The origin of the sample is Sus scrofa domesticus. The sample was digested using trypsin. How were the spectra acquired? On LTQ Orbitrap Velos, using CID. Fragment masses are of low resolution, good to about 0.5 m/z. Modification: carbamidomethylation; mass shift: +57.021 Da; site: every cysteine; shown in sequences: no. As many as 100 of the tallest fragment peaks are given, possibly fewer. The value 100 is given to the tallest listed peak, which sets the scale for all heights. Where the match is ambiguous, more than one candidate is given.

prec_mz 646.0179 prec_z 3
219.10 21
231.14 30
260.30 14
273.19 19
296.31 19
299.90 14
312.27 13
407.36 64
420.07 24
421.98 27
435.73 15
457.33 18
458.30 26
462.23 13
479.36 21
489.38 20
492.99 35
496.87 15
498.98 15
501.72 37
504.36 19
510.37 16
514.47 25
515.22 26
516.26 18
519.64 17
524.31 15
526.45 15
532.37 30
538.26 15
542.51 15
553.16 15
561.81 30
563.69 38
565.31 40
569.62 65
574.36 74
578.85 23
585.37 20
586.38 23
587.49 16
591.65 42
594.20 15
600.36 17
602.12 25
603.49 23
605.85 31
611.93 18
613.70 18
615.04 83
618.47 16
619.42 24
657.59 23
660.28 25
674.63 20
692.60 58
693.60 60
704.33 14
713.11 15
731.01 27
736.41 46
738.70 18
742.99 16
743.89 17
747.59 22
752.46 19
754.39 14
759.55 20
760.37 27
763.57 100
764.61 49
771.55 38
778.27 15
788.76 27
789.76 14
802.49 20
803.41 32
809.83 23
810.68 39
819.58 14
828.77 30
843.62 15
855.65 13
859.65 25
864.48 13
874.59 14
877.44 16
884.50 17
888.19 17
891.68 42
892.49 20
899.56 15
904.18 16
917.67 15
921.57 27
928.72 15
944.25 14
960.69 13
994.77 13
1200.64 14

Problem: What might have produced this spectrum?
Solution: ETTEKAEKQQATIAFLK - very high

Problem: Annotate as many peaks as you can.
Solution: 231.14 -> b2, 260.30 -> y2, 407.36 -> y3, 492.99 -> y13^3, 510.37 -> y9^2, 569.62 -> y15^3, 574.36 -> y10^2, 591.65 -> y5, 660.28 -> b6, 692.60 -> y6, 738.70 -> y13^2, 763.57 -> y7, 764.61 -> y7+i, 771.55 -> b7-H2O, 803.41 -> y14^2, 891.68 -> y8, 892.49 -> y8+i, 904.18 -> y16^2, 917.67 -> b8

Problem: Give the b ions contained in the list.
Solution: b2, b6 and b8.

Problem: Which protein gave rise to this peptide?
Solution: Leucine zipper protein 2 (LUZP2, A0A8D0WZU1), residues 100 to 116.

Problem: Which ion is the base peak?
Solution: Ion: y7. m/z: 763.57. Corresponds to the last 7 residues (ATIAFLK), charge 1+.

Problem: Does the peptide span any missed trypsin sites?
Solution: 2 missed, following K5 and K8.